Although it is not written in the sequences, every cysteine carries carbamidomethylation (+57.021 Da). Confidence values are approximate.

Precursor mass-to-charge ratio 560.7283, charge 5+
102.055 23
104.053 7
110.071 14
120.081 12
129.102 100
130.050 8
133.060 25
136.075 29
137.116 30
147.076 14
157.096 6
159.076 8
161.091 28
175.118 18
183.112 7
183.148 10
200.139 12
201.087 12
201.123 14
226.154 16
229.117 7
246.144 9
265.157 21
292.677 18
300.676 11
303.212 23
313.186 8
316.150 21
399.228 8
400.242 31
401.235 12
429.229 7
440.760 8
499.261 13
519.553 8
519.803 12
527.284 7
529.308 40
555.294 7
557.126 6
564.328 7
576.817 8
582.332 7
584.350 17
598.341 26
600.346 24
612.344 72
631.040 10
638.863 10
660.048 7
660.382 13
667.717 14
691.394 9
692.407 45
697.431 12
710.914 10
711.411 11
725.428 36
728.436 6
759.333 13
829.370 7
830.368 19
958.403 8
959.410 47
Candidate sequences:
1. SARPSILPSKDVKPKPIADAKAPEKR | 0.99
Backbone bonds with an ion: 15 of 25
From protein: Microtubule-associated protein 4 (MAP4, P27816)
Protein's organism: Homo sapiens
Order not shown by the fragments: S1-A2, R3-S5, K10-D11, V12-K13, P14-K15, P16-D19, P23-E24
Fragment matches:
102.055 23 immonium E
104.053 7 none
110.071 14 none
120.081 12 none
129.102 100 none
130.050 8 none
133.060 25 none
136.075 29 none
137.116 30 none
147.076 14 none
157.096 6 none
159.076 8 b2
161.091 28 none
175.118 18 y1
183.112 7 int SI-H2O
183.148 10 none
200.139 12 int AK
201.087 12 none
201.123 14 int SI
226.154 16 int KP
229.117 7 none
246.144 9 none
265.157 21 y4^2
292.677 18 none
300.676 11 y5^2
303.212 23 y2
313.186 8 int PSK
316.150 21 none
399.228 8 y11^3
400.242 31 y7^2
401.235 12 none
429.229 7 none
440.760 8 none
499.261 13 b5
519.553 8 none
519.803 12 none
527.284 7 none
529.308 40 y4
555.294 7 none
557.126 6 precursor-H2O^5
564.328 7 none
576.817 8 b11^2
582.332 7 y5-H2O
584.350 17 a6
598.341 26 y11^2
600.346 24 y5
612.344 72 b6
631.040 10 y17^3
638.863 10 none
660.048 7 y18^3
660.382 13 y18^3+i
667.717 14 b19^3
691.394 9 b20^3
692.407 45 y19^3
697.431 12 a7
710.914 10 y13^2
711.411 11 y6-NH3
725.428 36 b7
728.436 6 y6
759.333 13 none
829.370 7 none
830.368 19 none
958.403 8 none
959.410 47 none

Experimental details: The sample comes from Homo sapiens. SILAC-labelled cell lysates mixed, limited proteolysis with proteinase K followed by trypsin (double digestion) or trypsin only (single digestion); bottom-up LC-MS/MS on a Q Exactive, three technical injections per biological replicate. Experimental condition: material: cell lysate; method: SILAC, Q Exactive; silac pair: MCF-10A vs MCF-7. How were the ions fragmented? By HCD.